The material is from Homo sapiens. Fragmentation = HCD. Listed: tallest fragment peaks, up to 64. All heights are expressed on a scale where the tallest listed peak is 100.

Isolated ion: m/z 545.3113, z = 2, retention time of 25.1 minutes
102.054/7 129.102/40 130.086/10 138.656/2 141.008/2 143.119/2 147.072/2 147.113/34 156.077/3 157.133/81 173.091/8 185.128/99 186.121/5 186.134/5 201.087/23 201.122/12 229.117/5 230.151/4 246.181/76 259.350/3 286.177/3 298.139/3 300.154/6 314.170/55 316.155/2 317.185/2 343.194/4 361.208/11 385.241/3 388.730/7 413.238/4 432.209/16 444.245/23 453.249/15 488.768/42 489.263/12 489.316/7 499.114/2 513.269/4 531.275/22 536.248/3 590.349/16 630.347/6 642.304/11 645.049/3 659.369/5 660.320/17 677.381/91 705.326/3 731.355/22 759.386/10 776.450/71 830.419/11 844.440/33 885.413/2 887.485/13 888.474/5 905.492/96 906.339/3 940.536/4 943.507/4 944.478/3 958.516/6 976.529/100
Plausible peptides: {"IAEVSTKDVK": "firm, 99%"}
Elemental formula: C47H84N12O17; Calculated mass: 1088.6077 Da; Error: +0.3 ppm; Explained intensity: 85%; Cleavages seen: 8 of 9; From protein: Carbamoyl-phosphate synthase [ammonia], mitochondrial (CPS1, P31327); Position in protein: 201-210; Organism: Homo sapiens; Residues the ladder does not order: T6-K7
Fragment ions:
102.054 imm(E)
129.102 y1-H2O
130.086 y1-NH3
147.113 y1
157.133 a2
173.091 int(AE-CO)
185.128 b2
201.087 int(AE)
201.122 int(EV-CO)
229.117 int(EV)
230.151 int(TK)
246.181 y2
286.177 a3
300.154 int(AEV)
314.170 b3
343.194 y3-H2O
361.208 y3
385.241 a4
388.730 y7²⁺
413.238 b4
432.209 int(STKD)
444.245 y8-H2O²⁺
453.249 y8²⁺
488.768 y9²⁺
590.349 y5
659.369 y6-H2O
677.381 y6
776.450 y7
844.440 b8
887.485 y8-H2O
905.492 y8
943.507 b9
958.516 y9-H2O
976.529 y9